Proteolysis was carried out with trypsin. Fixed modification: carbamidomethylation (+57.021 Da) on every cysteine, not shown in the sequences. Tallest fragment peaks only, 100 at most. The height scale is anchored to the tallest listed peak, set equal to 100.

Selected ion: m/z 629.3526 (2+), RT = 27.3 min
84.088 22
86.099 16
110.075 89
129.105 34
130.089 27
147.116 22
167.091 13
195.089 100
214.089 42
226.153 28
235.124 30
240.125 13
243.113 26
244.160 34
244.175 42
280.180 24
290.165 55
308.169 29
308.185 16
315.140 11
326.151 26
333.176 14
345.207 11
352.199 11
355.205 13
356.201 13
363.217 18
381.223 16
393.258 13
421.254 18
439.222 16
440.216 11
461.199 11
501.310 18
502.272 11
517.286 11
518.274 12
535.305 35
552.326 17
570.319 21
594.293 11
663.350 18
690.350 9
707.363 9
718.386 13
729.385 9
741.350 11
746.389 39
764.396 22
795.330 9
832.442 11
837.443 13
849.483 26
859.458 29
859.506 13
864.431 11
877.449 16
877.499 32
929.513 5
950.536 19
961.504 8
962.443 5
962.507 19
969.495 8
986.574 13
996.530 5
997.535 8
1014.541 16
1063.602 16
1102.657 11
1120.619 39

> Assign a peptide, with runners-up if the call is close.
1. HGILNQTLHPK | almost certain

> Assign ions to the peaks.
ion	m/z
y_1	147.116
y_2	244.160
y_3	381.223
y_7	837.443
y_8	950.536
y_9	1063.602
b_2	195.089
b_3	308.169
b_4	421.254
b_5	535.305
b_6	663.350
b_7	764.396
b_8	877.499
b_9	1014.541
y_2-H2O	226.153
y_10-H2O	1102.657
b_3-H2O	290.165
b_5-H2O	517.286
b_5-NH3	518.274
b_7-H2O	746.389
b_8-H2O	859.458
b_9-H2O	996.530
b_9-NH3	997.535
a_2	167.091
a_3	280.180
a_4	393.258
int. TLH	352.199
L/I immonium	86.099

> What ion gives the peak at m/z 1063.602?
Ion y_9 is the peak at m/z 1063.602: the last 9 residues (ILNQTLHPK), charge 1+.

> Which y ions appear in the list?
y1, y2, y3, y7, y8 and y9.

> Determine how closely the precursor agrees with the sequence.
The error is -6.6 ppm relative to the theoretical m/z of 629.3568.